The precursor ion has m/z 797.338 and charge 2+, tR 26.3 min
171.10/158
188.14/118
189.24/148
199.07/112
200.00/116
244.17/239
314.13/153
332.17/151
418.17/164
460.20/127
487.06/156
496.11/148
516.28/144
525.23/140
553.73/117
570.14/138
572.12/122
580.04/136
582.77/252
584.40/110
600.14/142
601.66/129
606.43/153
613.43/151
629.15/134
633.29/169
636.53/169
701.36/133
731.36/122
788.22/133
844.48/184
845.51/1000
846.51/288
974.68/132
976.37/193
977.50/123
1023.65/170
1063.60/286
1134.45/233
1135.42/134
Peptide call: N[+0.9840]TDQASMPDNTAAQ[+0.9840]K
Match confidence: highly likely
Other candidates: N[+0.9840]TDQASMPDN[+0.9840]TAAQK (less likely)
PTMs: deamidation on N1 and deamidation on Q14
Calculated monoisotopic mass: 1592.6624 Da
Matched intensity: 53%
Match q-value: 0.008
Order not shown by the fragments: N1-D3, P8-D9, N10-T11, A12-K15
Explained peaks (first sequence): {"a2": 189.24, "b2-18": 199.07, "b2-17": 200.00, "b3-18": 314.13, "b3": 332.17, "y4": 418.17, "b4": 460.20, "b6-18": 600.14, "y6": 633.29, "b7-18 or y7-17": 731.36, "precursor-18(2+)": 788.22, "y8": 845.51, "y8 isotope": 846.51, "y9": 976.37, "y9 isotope": 977.50, "y10": 1063.60, "y11": 1134.45, "y11 isotope": 1135.42}

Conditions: Source species: Homo sapiens. Digestion of the proteins employed trypsin. For these measurements the instrument was Orbitrap Fusion and fragmentation was done by HCD. Fragments were measured at unit resolution, so match them within 0.5 m/z.